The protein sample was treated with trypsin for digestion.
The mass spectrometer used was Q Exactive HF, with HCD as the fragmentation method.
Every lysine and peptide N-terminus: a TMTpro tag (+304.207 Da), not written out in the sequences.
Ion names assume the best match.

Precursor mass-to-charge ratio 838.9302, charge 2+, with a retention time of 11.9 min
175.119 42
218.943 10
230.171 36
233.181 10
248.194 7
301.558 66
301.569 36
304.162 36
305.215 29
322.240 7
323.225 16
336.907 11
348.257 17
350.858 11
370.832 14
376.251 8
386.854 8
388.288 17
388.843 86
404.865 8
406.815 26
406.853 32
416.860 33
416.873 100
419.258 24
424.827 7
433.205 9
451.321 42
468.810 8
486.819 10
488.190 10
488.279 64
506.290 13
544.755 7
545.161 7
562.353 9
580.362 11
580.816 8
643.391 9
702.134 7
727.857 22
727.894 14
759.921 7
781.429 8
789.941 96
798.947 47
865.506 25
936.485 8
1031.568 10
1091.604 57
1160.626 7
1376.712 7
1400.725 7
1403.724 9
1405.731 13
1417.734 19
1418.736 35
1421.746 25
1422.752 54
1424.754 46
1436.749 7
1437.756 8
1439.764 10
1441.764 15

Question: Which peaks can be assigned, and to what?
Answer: y1+ (175.119); y2+ (304.162); y3+ (433.205); y4+ (865.506); y6+ (1091.604); b1+ (419.258); y7-H3PO4+ (1160.626); y7-H3PO4++ (580.816); b2-H3PO4+ (488.279); precursor-H3PO4++ (789.941); cleaved tag (305.215)

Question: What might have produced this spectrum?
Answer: NS(ph)PEKEER
Confidence in the match: 0.99

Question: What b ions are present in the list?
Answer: b1.

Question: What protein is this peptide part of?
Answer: Protein EFR3 homolog B (Efr3b, Q6ZQ18), residues 708 to 715.

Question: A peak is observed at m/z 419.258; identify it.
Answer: What appears at m/z 419.258 is b1+, namely the first residue (N), charge 1+.

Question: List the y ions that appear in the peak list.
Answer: y1, y2, y3, y4 and y6.